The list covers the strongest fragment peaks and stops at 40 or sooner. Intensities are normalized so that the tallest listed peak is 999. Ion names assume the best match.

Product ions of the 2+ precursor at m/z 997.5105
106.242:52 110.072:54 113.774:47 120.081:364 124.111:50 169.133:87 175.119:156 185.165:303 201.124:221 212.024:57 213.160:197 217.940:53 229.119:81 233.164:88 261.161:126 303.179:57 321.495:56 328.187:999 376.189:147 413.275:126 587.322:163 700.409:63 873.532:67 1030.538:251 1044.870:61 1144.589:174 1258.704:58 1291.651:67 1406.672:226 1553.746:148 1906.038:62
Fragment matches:
- immonium F, 120.081
- y(1), 175.119
- a(2), 185.165
- internal DI-CO, 201.124
- b(2), 213.160
- internal DI, 229.119
- internal IF-CO, 233.164
- internal IF, 261.161
- y(2), 303.179
- b(3), 328.187
- internal DIF, 376.189
- y(5), 587.322
- y(6), 700.409
- y(9), 1030.538
- y(10), 1144.589
- y(11), 1291.651
- y(12), 1406.672
- y(13), 1553.746
Hits:
* IVDIFDFNGSWINGLQR - 0.99
Mods: none
Chemical formula: C92H136N24O26
Calculated monoisotopic mass: 1993.0058 Da
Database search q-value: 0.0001
Source protein: Uncharacterized protein YqeH (yqeH, P54453)
Measured neutral mass: 1993.006 Da
Order not shown by the fragments: I1-V2, G9-W11, N13-L15

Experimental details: Sample origin: Bacillus subtilis subsp. subtilis str. 168. Sample details: strain: 168. Digestion was done with trypsin. The measurements were made on Q Exactive.